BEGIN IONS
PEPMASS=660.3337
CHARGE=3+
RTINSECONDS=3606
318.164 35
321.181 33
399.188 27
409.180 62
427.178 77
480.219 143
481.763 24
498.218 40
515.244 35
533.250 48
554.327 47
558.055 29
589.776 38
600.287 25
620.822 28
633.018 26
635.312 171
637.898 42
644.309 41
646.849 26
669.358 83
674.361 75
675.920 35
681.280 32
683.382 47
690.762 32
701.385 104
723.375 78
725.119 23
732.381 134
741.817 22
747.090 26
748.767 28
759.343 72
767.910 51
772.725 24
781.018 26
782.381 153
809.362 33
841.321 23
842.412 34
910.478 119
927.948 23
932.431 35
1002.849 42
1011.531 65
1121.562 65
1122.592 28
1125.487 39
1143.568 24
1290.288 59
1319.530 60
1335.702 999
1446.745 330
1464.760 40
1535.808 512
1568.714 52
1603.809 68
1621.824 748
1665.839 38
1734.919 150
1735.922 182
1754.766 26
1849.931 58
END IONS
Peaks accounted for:
y5^2+	318.164
b4-H2O	427.178
b5-H2O	498.218
PVQTK internal	554.327
y5	635.312
y12-H2O^2+	723.375
y12^2+	732.381
y13^2+	767.910
y6	782.381
y7	910.478
y8	1011.531
y9-H2O	1121.562
y11	1335.702
y12-NH3	1446.745
y14-H2O	1603.809
y14	1621.824
y15	1734.919
y15 isotope	1735.922
y16	1849.931
Possible sequences:
1. EDLSAQPVQTKFPAYER [firm]
Formula: C88H135N23O29
Matched intensity: 61%
Backbone bonds with an ion: 10 of 16
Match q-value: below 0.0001
Protein: Tight junction protein 1 (TJP1, Q07157)
Taxon: Homo sapiens
Observed mass: 1977.979 Da

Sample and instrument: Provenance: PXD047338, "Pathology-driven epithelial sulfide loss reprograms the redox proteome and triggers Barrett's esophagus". Derived from Homo sapiens. The sample: material: esophageal biopsy. Digestion was done with trypsin. Data acquired on timsTOF Pro 2.